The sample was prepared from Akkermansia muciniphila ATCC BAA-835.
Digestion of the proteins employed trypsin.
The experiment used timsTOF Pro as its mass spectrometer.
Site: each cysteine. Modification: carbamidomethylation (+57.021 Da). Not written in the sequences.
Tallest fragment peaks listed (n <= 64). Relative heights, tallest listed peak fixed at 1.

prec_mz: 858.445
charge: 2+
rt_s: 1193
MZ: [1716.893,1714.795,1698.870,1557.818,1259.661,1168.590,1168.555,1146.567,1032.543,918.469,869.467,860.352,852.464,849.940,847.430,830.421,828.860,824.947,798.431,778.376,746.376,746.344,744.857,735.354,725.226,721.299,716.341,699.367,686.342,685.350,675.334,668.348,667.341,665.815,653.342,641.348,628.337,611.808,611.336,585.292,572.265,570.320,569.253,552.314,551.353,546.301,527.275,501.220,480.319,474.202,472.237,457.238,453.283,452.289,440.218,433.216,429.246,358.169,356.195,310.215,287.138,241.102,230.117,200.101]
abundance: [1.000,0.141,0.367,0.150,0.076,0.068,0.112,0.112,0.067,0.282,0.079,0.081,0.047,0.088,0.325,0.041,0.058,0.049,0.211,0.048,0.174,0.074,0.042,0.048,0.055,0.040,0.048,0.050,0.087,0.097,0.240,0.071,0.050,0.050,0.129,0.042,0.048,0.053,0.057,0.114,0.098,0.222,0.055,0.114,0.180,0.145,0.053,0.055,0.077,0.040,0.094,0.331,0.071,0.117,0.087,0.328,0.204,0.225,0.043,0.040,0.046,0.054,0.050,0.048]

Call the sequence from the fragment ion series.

Precursor m/z = 858.445, charge = 2+, neutral mass = 1714.875 Da.

y series, C-terminal end first, starting from the mass of water plus a proton (19.018):
y ion 433.216: +414.198 = unidentified residues
y ion 546.301: +113.085 = L/I
y ion 675.334: +129.033 = E
y ion 746.376: +71.042 = A
y ion 847.430: +101.054 = T
y ion 918.469: +71.039 = A
y ion 1146.567: +228.098 = a gap that fits D + L/I, or E + V, or M + P, or N + N (order open)
y ion 1259.661: +113.094 = L/I
y ion 1557.818: +298.157 = unidentified residues
End of the y ladder to MH+: 158.06 = a gap that fits A + S, or G + T (order open)

Beginning at a proton (1.007), read the b ions from the N-terminus:
b ion 287.138: +286.131 = unidentified residues
b ion 358.169: +71.031 = A
b ion 457.238: +99.069 = V
b ion 570.320: +113.082 = L/I
b ion 685.350: +115.030 = D
b ion 798.431: +113.081 = L/I
b ion 869.467: +71.036 = A

Between the cleavages of b 287.138 and y 1557.818, by the precursor mass: 128.07 = Q

Reading, N- to C-terminus: <158.06>QAVLDLATAEL<414.198> (unresolved stretches are given as masses). Mass does not tell L from I, so L stands for either.

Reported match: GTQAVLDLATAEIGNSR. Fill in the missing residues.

Gap 158.06 -> GT (158.069)
Gap 414.198 -> GNSR (414.198)
Calculated mass 1714.885 Da; observed 1714.875 Da.

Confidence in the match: very high, 99%
Ions assigned:
457.238,b5
433.216,y4
847.430,y8
918.469,y9
675.334,y6
358.169,b4
570.320,b6
798.431,b8
429.246,a5
746.376,y7
1557.818,y15
546.301,y5
552.314,b6-H2O
1146.567,y11
685.350,b7
849.940,prec-NH3²⁺
440.218,b5-NH3
869.467,b9
1259.661,y12
667.341,b7-H2O
200.101,QA internal
287.138,b3